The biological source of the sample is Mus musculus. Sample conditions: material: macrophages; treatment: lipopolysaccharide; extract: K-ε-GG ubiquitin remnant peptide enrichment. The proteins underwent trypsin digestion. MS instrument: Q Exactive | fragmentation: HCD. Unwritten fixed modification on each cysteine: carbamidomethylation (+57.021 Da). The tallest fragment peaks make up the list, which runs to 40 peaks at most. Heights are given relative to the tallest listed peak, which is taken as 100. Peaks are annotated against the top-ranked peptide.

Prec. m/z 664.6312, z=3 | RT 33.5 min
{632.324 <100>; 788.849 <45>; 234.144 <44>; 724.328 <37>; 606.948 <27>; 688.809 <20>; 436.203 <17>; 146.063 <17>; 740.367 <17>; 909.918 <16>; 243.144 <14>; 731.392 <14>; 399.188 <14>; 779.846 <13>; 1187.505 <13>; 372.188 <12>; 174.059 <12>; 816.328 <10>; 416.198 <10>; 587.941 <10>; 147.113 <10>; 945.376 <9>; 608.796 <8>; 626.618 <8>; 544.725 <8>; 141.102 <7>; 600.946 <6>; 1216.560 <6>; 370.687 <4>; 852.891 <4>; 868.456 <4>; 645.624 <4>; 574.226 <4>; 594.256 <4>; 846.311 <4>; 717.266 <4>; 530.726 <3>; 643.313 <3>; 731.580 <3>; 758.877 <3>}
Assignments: 147.113 y1 +K | 234.144 y2 +S | 436.203 y4 +SD | 632.324 y6 +PV | 731.392 y7 +V | 868.456 y8 +H | 608.796 y12^2 | 688.809 y13^2 +C | 724.328 y14^2 +A | 788.849 y15^2 +E | 909.918 y16^2 +K(+114.04) | 606.948 y16^3 | 174.059 b1 +(+42.01)-M | 416.198 b2 +K(+114.04) | 779.846 y15-18^2 | 846.311 b6-17 | 146.063 a1 | 372.188 int. K(+114.04)E | 399.188 int. PVSD
Likeliest peptide: (+42.01)-MK(+114.04)EACSSSSHVPVSDSK (99%)
PTMs: acetylation on the N-terminus and a diglycine remnant of ubiquitin on K2
Calculated mass: 1990.8724 Da
Error: -0.3 ppm
Backbone bonds with an ion: 11 of 16
Protein match: Ras association domain-containing protein 4 (Rassf4, Q8CB96)
Position in protein: 1-17
Species: Mus musculus
Precursor neutral mass: 1990.872 Da